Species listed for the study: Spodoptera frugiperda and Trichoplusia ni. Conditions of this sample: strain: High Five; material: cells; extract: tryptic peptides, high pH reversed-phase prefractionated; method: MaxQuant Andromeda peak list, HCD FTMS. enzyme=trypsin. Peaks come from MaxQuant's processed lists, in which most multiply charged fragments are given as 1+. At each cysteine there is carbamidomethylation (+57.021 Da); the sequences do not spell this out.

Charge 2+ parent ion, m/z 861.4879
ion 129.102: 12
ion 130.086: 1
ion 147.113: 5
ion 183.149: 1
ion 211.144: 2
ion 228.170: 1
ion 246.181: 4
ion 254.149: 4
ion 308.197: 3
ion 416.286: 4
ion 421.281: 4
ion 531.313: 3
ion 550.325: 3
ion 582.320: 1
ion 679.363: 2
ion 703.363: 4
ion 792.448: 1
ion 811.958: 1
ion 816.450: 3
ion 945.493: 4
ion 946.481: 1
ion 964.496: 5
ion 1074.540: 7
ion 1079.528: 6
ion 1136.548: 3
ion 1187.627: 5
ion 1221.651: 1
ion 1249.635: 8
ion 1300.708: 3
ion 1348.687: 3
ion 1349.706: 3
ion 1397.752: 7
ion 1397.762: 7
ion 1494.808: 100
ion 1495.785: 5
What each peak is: 147.113 y1; 246.181 y2; 416.286 y4; 531.313 y5; 703.363 y7; 816.450 y8; 945.493 y9; 1074.540 y10; 1187.627 y11; 1300.708 y12; 1397.752 y13; 1494.808 y14; 811.958 y15^2+; 228.170 b2; 129.102 y1-18; 130.086 y1-17; 211.144 b2-17; 308.197 b3-17; 421.281 int(PPLI); 550.325 int(PPLIE); 679.363 int(PPLIEE)
ID: VKPPLIEELGDDGLVK 99%
Molecular formula: C78H132N18O25
Calculated mass: 1720.9611 Da
Intensity explained: 79%
Cleavages seen: 13 of 15
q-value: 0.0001
Protein: PIH1 domain-containing protein 1 (LOC113497228, A0A7E5VVW0)
Organism: Trichoplusia ni
Precursor neutral mass: 1720.961 Da